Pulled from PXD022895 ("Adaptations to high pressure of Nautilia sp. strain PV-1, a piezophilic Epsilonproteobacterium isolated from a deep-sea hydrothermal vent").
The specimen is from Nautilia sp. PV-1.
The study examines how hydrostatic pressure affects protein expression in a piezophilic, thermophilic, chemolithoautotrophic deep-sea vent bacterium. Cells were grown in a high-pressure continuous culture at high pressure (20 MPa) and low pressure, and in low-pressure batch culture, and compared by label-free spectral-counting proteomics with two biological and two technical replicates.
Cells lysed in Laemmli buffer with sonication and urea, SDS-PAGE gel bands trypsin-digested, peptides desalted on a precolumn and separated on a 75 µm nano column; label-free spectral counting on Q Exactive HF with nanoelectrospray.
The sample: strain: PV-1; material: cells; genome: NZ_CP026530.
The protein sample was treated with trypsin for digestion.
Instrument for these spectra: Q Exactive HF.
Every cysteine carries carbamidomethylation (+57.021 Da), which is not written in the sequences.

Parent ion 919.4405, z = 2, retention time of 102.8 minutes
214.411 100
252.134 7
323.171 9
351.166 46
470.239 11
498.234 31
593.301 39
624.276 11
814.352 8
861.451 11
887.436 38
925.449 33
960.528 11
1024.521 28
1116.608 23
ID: [Gln->pyro-Glu]-QPAAFCGVVGM[Oxidation]KPTYGR
Estimated confidence: high
Modifications: cyclisation to pyroglutamate on the N-terminus and oxidation on M11
Chemical formula: C81H124N22O23S2
Explained intensity: 73%
From protein: Glutamyl-tRNA(Gln) amidotransferase subunit A (gatA, B9L901)
Protein positions: 158-174
Order not shown by the fragments: Q1-A4, C6-V8, G10-K12, P13-R17
Peak identities: a3+ 252.134, a4+ 323.171, b4+ 351.166, a5+ 470.239, b5+ 498.234, y5+ 593.301, b8+ 814.352, y8-CH4SO+ 861.451, p-CH4SO++ 887.436, y8+ 925.449, y9-CH4SO+ 960.528, y9+ 1024.521, y11-CH4SO+ 1116.608